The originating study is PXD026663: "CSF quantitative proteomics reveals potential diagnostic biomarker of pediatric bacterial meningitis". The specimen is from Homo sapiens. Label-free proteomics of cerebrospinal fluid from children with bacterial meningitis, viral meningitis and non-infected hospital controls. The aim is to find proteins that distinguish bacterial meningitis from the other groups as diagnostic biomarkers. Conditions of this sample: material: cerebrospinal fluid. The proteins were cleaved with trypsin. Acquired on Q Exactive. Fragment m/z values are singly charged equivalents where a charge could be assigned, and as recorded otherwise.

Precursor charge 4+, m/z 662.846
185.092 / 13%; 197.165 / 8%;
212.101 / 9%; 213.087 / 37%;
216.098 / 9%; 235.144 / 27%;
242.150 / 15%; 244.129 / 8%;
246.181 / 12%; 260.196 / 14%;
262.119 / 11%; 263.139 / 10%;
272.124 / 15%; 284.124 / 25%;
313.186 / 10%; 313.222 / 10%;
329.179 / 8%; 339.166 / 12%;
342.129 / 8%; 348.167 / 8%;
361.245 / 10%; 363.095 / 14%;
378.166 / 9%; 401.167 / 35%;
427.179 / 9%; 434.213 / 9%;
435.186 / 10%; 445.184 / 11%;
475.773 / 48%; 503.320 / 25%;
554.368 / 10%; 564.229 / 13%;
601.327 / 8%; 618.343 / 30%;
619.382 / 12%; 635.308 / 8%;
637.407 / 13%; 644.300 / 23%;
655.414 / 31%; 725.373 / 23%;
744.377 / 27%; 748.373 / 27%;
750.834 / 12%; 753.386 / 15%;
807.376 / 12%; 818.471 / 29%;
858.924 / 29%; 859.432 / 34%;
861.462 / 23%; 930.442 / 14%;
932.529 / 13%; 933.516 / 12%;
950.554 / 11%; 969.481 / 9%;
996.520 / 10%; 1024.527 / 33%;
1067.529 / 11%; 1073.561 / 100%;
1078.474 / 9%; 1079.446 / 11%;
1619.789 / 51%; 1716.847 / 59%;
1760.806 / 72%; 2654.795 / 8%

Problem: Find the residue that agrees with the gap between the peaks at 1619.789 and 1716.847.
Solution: The separation is 97.058, consistent with proline (P) at residue mass 97.053.

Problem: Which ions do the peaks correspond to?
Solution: int. AAT 244.129 | y2 260.196 | int. AIQ 313.186 | b3 313.222 | int. PDE 342.129 | y3 361.245 | y5 503.320 | b5 554.368 | y11 2+ 601.327 | y6 618.343 | b6-H2O 637.407 | b6 655.414 | y14-NH3 2+ 744.377 | b7 818.471 | y16 2+ 858.924 | y16 2+ isotope 859.432 | b8 932.529 | y10 1073.561 | y15 1619.789 | y16 1716.847

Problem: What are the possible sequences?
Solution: KAIQLTYNPDESSKPNMIDAATLK, very strong, 99%

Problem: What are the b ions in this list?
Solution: b3, b5, b6, b7 and b8.

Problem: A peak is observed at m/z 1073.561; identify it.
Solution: m/z 1073.561 represents y10, namely the last 10 residues (PNMIDAATLK), charge 1+.

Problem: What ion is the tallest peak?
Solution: For m/z 1073.561, the assignment is y10: the last 10 residues (PNMIDAATLK), charge 1+.